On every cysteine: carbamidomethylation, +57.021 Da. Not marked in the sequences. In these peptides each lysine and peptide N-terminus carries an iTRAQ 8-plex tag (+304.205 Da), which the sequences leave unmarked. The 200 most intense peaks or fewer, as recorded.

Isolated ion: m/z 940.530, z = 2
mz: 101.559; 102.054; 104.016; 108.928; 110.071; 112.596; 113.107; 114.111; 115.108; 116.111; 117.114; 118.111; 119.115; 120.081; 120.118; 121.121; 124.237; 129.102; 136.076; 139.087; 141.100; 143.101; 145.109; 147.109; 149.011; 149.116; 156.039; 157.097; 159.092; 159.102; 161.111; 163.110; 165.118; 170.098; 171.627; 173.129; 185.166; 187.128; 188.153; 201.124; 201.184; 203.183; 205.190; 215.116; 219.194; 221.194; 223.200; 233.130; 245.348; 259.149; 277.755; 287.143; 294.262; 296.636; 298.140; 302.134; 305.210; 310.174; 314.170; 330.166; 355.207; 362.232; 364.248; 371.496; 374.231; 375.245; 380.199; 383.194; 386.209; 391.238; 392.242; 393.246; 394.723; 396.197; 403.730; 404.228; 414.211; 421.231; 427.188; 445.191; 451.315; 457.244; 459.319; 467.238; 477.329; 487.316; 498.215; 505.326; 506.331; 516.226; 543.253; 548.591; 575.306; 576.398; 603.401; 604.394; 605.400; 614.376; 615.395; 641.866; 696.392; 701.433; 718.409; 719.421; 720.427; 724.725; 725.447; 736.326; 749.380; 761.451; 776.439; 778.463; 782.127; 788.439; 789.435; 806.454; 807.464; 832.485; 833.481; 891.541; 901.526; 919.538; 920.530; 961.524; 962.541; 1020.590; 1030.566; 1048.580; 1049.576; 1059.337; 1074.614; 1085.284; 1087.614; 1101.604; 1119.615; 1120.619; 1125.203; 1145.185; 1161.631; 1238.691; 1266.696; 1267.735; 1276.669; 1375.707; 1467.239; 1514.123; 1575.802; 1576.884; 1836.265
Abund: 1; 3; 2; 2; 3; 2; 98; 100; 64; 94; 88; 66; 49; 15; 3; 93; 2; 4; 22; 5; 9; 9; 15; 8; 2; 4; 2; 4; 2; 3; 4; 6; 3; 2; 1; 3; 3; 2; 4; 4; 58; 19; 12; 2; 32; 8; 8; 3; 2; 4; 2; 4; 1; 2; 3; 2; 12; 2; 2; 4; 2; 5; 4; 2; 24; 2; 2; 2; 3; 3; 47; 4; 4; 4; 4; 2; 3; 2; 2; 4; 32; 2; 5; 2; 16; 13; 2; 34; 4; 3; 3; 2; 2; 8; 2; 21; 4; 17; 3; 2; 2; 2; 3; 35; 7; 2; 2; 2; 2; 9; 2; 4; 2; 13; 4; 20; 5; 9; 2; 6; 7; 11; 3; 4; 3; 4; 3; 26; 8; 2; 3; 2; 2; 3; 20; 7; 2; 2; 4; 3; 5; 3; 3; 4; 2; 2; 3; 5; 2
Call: SLVDSLEAFYK
Certainty: 99%
Close rivals: none
Molecular formula: C73[13C]14H138N18[15N]2O25 | From protein: Uncharacterized protein (PHATRDRAFT_49053, B7G9C2) | Species: Phaeodactylum tricornutum | Neutral mass: 1879.045 Da | Order not fixed by the main ion series: none
What each peak is:
102.054,imm. E
113.107,reporter ion
114.111,reporter ion
115.108,reporter ion
116.111,reporter ion
117.114,reporter ion
118.111,reporter ion
119.115,reporter ion
120.118,reporter ion
121.121,reporter ion
136.076,imm. Y
173.129,int SL-CO
201.124,int SL
302.134,int VDS
305.210,whole tag
314.170,int LEA
330.166,int SLE
364.248,a1
392.242,b1
393.246,b1 M+1
445.191,int DSLE
451.315,y1
477.329,a2
487.316,b2-H2O
505.326,b2
506.331,b2 M+1
576.398,a3
604.394,b3
605.400,b3 M+1
614.376,y2
719.421,b4
720.427,b4 M+1
761.451,y3
778.463,a5
788.439,b5-H2O
806.454,b5
807.464,b5 M+1
832.485,y4
833.481,y4 M+1
891.541,a6
901.526,b6-H2O
919.538,b6
961.524,y5
1020.590,a7
1030.566,b7-H2O
1048.580,b7
1049.576,b7 M+1
1074.614,y6
1101.604,b8-H2O
1119.615,b8
1120.619,b8 M+1
1161.631,y7
1238.691,a9
1266.696,b9
1276.669,y8

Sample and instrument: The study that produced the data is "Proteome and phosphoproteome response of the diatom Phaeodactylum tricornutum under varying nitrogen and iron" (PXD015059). Organism: Phaeodactylum tricornutum. Proteolysis: trypsin. Instrument used: LTQ Orbitrap Velos.